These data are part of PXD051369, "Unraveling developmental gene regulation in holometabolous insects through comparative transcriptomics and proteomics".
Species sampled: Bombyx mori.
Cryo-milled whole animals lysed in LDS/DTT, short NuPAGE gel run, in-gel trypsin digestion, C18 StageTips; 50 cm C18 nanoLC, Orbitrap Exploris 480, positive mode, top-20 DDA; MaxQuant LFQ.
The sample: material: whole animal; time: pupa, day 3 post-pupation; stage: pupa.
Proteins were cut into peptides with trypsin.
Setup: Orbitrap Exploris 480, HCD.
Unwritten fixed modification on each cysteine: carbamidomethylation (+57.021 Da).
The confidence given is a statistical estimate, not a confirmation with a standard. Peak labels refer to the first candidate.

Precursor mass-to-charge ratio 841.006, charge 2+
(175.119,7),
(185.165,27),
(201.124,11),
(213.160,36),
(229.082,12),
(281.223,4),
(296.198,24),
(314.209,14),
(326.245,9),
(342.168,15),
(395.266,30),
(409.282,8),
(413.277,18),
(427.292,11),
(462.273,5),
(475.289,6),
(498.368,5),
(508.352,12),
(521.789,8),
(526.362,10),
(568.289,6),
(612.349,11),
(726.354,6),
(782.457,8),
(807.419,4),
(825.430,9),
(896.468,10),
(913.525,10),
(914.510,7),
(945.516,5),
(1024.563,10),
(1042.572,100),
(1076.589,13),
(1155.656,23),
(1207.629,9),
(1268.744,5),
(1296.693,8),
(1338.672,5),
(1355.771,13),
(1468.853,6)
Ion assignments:
y5	475.289
y6 +H	612.349
y8 +GL	782.457
y9 +Y	945.516
y10 +P	1042.572
y10(2+)	521.789
y11 +L	1155.656
y12 +L	1268.744
y13 +S	1355.771
y14 +I	1468.853
b2 +LV	213.160
b3 +I	326.245
b4 +S	413.277
b5 +L	526.362
y2-17	201.124
y10-18	1024.563
b4-18	395.266
b5-18	508.352
a2	185.165
a5	498.368
internal ISL-18	296.198
internal ISL	314.209
internal ISLL	427.292
internal PYGLH	568.289
Assignment: LVISLLPYGLHGTVAK - 0.99
Modified residues: none
Bond coverage: 9 of 15
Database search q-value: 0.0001
Protein match: Saccharopine dehydrogenase (NAD(+), L-glutamate-forming) (A0A8R1WK16)
Protein positions: 555-570
Neutral mass: 1679.997 Da
Order taken from the database: L1-V2, G9-L10, G12-K16